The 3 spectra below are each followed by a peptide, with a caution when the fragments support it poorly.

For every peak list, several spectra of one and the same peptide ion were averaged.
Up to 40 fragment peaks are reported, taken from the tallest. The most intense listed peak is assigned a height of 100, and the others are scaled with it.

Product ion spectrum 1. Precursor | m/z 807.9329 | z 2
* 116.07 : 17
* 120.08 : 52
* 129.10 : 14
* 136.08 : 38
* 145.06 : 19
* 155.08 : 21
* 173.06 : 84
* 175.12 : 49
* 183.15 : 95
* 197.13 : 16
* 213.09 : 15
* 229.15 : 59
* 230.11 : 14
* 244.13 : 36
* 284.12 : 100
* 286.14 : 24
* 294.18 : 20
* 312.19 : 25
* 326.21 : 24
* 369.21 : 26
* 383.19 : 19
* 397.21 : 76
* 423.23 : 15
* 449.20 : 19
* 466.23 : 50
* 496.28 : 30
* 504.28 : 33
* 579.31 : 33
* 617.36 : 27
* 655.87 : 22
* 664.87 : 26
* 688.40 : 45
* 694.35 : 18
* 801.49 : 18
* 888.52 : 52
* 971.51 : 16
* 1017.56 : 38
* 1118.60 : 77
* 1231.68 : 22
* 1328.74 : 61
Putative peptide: E[Carboxy]LPLTESLALTIDR
ID confidence: 99%
PTMs: carboxylation on E1; Molecular formula: C70H119N17O26; Matched intensity: 36%; From protein: 2,3-bisphosphoglycerate-dependent phosphoglycerate mutase (gpmA, P62707)
Explained peaks: 175.12 (y_1), 294.18 (int(PLT-H2O)), 312.19 (int(PLT)), 504.28 (y_4), 617.36 (y_5), 655.87 (y_12-H2O²⁺), 664.87 (y_12²⁺), 688.40 (y_6), 801.49 (y_7), 888.52 (y_8), 1017.56 (y_9), 1118.60 (y_10), 1231.68 (y_11), 1328.74 (y_12)

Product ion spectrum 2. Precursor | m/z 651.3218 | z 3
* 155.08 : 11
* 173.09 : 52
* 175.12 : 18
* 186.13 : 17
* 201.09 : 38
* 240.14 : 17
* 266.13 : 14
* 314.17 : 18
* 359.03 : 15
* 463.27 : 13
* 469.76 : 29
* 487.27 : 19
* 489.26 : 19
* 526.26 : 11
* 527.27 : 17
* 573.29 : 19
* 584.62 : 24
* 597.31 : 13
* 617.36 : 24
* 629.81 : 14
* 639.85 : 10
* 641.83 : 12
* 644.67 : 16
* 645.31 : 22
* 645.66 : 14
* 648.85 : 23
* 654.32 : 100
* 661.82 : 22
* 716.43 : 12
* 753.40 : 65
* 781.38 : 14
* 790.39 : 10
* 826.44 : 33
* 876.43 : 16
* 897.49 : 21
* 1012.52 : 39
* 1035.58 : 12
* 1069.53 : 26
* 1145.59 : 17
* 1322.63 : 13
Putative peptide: AETAE[Methyl]KYGDEQVKQWR
ID confidence: 50%
Competing matches: AETAEK[Methyl]YGDEQVKQWR (confidence 30%); AETAEKYGD[Methyl]EQVKQWR (confidence 15%)
Localization is not certain.
From protein: 2,3-bisphosphoglycerate-dependent phosphoglycerate mutase (gpmA, P62707)
Explained peaks under the best match: 173.09 (a_2), 175.12 (y_1), 201.09 (b_2), 487.27 (y_7²⁺), 489.26 (y_3), 573.29 (y_9²⁺), 617.36 (y_4), 645.66 (precursor-NH3³⁺), 716.43 (y_5), 1145.59 (y_9)

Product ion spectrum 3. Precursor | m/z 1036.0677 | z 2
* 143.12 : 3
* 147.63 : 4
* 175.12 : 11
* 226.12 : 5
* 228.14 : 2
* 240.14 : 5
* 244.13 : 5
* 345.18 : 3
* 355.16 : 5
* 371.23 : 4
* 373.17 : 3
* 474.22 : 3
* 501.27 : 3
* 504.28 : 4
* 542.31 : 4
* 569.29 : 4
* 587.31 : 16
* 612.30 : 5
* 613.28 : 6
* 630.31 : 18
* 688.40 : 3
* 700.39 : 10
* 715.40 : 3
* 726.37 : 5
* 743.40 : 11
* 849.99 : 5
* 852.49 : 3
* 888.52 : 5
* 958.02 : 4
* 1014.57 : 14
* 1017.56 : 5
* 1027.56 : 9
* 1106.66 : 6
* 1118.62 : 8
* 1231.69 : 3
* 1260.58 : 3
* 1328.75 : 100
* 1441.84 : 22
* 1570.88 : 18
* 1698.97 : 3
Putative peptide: LS[Carbamyl]EKELPLTESLALTIDR
ID confidence: 99%
PTMs: carbamylation on S2; Molecular formula: C90H155N23O32; Matched intensity: 77%; From protein: 2,3-bisphosphoglycerate-dependent phosphoglycerate mutase (gpmA, P62707)
Explained peaks: 175.12 (y_1), 226.12 (b_2-H2O), 244.13 (b_2), 345.18 (a_3), 355.16 (b_3-H2O), 371.23 (int(KEL)), 373.17 (b_3), 501.27 (b_4), 504.28 (y_4), 612.30 (b_5-H2O), 613.28 (b_5-NH3), 630.31 (b_5), 688.40 (y_6), 715.40 (a_6), 726.37 (b_6-NH3), 743.40 (b_6), 849.99 (y_15²⁺), 888.52 (y_8), 1017.56 (y_9), 1027.56 (precursor-NH3²⁺), 1118.62 (y_10), 1231.69 (y_11), 1328.75 (y_12), 1441.84 (y_13), 1570.88 (y_14), 1698.97 (y_15)

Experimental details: The sample analysed here came from Escherichia coli. The method of fragmentation was HCD.